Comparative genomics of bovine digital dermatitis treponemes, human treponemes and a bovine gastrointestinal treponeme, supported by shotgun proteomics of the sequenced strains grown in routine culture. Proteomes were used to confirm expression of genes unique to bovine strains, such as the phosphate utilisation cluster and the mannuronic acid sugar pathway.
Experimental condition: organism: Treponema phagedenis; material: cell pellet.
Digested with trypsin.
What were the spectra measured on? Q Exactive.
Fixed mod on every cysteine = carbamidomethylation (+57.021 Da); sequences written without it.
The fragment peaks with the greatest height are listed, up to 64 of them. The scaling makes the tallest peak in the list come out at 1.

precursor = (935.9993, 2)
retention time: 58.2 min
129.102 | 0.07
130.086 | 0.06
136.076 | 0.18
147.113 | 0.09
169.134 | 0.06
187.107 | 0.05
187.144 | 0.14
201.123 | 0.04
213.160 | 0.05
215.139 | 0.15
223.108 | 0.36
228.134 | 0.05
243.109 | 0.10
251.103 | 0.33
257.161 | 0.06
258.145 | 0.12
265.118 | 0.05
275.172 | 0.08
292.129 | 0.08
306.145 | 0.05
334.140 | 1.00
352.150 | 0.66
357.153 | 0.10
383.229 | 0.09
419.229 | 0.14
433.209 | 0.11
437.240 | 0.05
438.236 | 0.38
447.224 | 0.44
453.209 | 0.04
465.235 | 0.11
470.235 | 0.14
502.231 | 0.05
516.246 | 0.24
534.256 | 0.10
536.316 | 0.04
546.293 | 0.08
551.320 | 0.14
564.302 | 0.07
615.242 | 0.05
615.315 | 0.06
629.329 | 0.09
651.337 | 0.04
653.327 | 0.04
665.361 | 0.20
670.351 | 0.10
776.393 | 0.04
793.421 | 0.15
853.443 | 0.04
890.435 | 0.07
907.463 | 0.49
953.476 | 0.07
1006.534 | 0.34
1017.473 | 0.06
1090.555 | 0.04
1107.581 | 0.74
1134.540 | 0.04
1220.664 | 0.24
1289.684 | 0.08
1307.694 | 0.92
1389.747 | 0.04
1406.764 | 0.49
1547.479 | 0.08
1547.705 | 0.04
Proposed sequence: SYTIVSLTVNQNIYQK
Confidence: high
Modifications: none | Elemental formula: C84H135N21O27 | Precursor error: +0.2 ppm | Share of listed intensity explained: 85% | Backbone bonds with an ion: 14 of 15 | Measured neutral mass: 1869.984 Da | Residues the ladder does not order: S1-Y2
Identified fragments: y1-H2O at 129.102, y1-NH3 at 130.086, imm(Y) at 136.076, y1 at 147.113, int. VS at 187.107, int. TI-CO at 187.144, int. SL at 201.123, int. IV at 213.160, int. TI at 215.139, a2 at 223.108, int. NI at 228.134, int. NQ at 243.109, b2 at 251.103, y2-H2O at 257.161, y2-NH3 at 258.145, int. YT at 265.118, y2 at 275.172, int. YQ at 292.129, b3-H2O at 334.140, b3 at 352.150, int. NQN at 357.153, a4 at 437.240, y3 at 438.236, b4-H2O at 447.224, b4 at 465.235, int. NQNI at 470.235, b5-H2O at 546.293, y4 at 551.320, b5 at 564.302, b6 at 651.337, y5 at 665.361, y6-NH3 at 776.393, y6 at 793.421, y7-NH3 at 890.435, y7 at 907.463, y8 at 1006.534, y9-NH3 at 1090.555, y9 at 1107.581, y10 at 1220.664, y11-H2O at 1289.684, y11 at 1307.694, y12-NH3 at 1389.747, y12 at 1406.764